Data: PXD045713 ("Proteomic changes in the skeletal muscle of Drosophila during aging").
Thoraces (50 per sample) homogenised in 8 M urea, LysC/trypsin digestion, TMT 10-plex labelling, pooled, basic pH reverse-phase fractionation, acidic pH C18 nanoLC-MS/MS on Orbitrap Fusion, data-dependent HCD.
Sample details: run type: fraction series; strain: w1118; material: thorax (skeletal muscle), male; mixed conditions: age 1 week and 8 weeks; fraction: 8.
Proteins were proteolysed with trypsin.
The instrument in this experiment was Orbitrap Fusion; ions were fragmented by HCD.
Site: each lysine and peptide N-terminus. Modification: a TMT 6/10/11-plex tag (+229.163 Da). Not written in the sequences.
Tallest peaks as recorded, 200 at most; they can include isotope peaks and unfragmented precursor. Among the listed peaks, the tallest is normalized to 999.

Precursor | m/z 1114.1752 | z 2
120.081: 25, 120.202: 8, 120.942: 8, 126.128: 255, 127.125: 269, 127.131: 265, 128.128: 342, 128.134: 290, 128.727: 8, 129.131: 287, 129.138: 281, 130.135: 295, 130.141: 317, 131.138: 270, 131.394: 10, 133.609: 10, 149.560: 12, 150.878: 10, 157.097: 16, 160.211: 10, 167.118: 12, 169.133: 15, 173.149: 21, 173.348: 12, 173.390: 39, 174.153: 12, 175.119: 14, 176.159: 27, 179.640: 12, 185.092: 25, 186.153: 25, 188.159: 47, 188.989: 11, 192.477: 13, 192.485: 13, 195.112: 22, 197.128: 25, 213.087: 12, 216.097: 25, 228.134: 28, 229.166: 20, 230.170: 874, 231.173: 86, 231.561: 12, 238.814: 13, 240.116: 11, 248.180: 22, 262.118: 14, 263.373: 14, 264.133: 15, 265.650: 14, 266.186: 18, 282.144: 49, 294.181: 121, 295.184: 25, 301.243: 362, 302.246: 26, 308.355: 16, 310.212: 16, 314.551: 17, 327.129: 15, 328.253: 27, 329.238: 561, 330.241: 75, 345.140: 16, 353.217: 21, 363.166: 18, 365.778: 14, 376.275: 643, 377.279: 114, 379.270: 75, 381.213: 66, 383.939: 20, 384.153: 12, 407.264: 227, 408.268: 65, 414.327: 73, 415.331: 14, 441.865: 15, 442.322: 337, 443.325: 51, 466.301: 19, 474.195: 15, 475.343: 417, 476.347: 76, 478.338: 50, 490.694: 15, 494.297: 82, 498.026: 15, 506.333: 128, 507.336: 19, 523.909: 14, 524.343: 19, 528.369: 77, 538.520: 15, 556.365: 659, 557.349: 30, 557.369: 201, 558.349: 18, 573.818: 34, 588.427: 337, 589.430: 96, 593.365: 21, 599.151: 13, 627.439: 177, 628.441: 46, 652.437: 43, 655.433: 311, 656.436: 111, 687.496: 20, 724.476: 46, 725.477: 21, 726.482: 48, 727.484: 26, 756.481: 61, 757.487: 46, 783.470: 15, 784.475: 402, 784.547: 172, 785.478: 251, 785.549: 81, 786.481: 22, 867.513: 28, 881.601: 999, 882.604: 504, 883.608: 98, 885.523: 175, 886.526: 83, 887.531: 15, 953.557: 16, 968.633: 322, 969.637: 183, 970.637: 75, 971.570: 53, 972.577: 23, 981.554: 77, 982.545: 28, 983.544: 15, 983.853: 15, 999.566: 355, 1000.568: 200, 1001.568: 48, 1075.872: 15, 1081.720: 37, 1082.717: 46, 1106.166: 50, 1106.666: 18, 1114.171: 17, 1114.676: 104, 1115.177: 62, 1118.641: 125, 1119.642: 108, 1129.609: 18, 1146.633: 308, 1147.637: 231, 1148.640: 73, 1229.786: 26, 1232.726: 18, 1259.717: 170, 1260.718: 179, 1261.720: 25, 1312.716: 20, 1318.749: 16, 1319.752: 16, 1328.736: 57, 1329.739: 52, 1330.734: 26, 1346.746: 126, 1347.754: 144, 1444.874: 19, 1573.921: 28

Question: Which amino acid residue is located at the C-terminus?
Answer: It is lysine (K).

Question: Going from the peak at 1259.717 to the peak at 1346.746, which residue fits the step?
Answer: A residue mass of 87.032, that of serine (S), matches the observed gap of 87.029.

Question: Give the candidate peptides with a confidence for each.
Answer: VLNVETNFISPPVIVK - secure, 99%

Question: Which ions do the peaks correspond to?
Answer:
m/z 120.081: immonium F
m/z 126.128: tag reporter
m/z 127.125: tag reporter
m/z 127.131: tag reporter
m/z 128.128: tag reporter
m/z 128.134: tag reporter
m/z 129.131: tag reporter
m/z 129.138: tag reporter
m/z 130.135: tag reporter
m/z 130.141: tag reporter
m/z 131.138: tag reporter
m/z 157.097: internal SP-CO
m/z 167.118: internal PP-CO
m/z 169.133: internal PV-CO
m/z 185.092: internal SP
m/z 195.112: internal PP
m/z 197.128: internal PV
m/z 216.097: internal TN
m/z 228.134: internal LN
m/z 230.170: intact tag
m/z 231.173: intact tag iso1
m/z 262.118: internal NF
m/z 264.133: internal SPP-H2O
m/z 282.144: internal SPP
m/z 294.181: internal PPV
m/z 295.184: internal PPV iso1
m/z 301.243: a1
m/z 302.246: a1 iso1
m/z 310.212: internal PVI
m/z 327.129: internal ETN-H2O
m/z 329.238: b1
m/z 330.241: b1 iso1
m/z 345.140: internal ETN
m/z 363.166: internal TNF
m/z 376.275: y1
m/z 377.279: y1 iso1
m/z 381.213: internal SPPV
m/z 407.264: internal PPVI
m/z 408.268: internal PPVI iso1
m/z 414.327: a2
m/z 415.331: a2 iso1
m/z 442.322: b2
m/z 443.325: b2 iso1
m/z 475.343: y2
m/z 476.347: y2 iso1
m/z 506.333: internal PPVIV
m/z 507.336: internal PPVIV iso1
m/z 528.369: a3
m/z 556.365: b3
m/z 557.369: b3 iso1
m/z 588.427: y3
m/z 589.430: y3 iso1
m/z 627.439: a4
m/z 628.441: a4 iso1
m/z 655.433: b4
m/z 656.436: b4 iso1
m/z 687.496: y4
m/z 756.481: a5
m/z 757.487: a5 iso1
m/z 784.475: b5
m/z 784.547: y5
m/z 785.478: b5 iso1
m/z 785.549: y5 iso1
m/z 786.481: b5 iso2
m/z 867.513: b6-H2O
m/z 881.601: y6
m/z 882.604: y6 iso1
m/z 883.608: y6 iso2
m/z 885.523: b6
m/z 886.526: b6 iso1
m/z 887.531: b6 iso2
m/z 968.633: y7
m/z 969.637: y7 iso1
m/z 970.637: y7 iso2
m/z 971.570: a7
m/z 972.577: a7 iso1
m/z 981.554: b7-H2O
m/z 999.566: b7
m/z 1000.568: b7 iso1
m/z 1001.568: b7 iso2
m/z 1081.720: y8
m/z 1082.717: y8 iso1
m/z 1114.171: prec(2+)
m/z 1118.641: a8
m/z 1119.642: a8 iso1
m/z 1129.609: b8-NH3
m/z 1146.633: b8
m/z 1147.637: b8 iso1
m/z 1148.640: b8 iso2
m/z 1259.717: b9
m/z 1260.718: b9 iso1
m/z 1261.720: b9 iso2
m/z 1318.749: a10
m/z 1319.752: a10 iso1
m/z 1328.736: b10-H2O
m/z 1329.739: b10-H2O iso1
m/z 1330.734: b10-H2O iso2
m/z 1346.746: b10
m/z 1347.754: b10 iso1